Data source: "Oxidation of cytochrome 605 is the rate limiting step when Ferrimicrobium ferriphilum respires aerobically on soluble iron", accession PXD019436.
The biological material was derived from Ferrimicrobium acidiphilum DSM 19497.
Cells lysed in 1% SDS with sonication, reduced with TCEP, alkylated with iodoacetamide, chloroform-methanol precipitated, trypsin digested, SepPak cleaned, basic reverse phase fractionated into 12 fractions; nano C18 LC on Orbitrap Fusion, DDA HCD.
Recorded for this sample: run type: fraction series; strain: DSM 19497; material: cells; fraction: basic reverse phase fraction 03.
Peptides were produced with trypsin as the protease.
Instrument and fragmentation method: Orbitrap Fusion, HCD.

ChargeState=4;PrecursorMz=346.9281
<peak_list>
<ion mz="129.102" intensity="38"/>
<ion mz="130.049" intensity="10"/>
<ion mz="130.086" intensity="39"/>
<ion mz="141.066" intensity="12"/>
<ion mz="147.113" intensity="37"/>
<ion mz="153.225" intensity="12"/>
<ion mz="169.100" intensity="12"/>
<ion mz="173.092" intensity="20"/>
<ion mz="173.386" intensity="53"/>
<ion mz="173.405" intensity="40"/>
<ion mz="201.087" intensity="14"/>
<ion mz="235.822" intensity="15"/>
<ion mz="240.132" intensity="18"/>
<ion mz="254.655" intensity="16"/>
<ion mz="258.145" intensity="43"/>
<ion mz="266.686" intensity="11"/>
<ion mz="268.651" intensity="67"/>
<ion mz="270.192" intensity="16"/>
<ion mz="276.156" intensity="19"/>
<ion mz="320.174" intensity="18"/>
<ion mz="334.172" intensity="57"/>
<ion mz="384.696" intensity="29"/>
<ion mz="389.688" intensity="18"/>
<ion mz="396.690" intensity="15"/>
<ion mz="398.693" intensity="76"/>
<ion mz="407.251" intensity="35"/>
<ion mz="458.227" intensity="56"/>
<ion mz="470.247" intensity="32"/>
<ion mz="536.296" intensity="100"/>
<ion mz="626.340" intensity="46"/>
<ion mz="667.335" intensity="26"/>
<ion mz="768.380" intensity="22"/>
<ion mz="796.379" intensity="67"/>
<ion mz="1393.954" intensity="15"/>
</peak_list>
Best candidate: IRHEMELEAEK
Assignment confidence: very strong, 99%
Lower-ranked matches: n/a
Theoretical neutral mass: 1383.6816 Da
Cleavages seen: 7 of 10
Order not fixed by the main ion series: I1-R2, L7-A9
What each peak is:
147.113	y1
276.156	y2
270.192	b2
407.251	b3
536.296	b4
268.651	b4++
667.335	b5
334.172	b5++
796.379	b6
398.693	b6++
129.102	y1-H2O
130.086	y1-NH3
258.145	y2-H2O
458.227	y4-H2O
389.688	b6-H2O++
768.380	a6
173.092	internal EA-CO
201.087	internal EA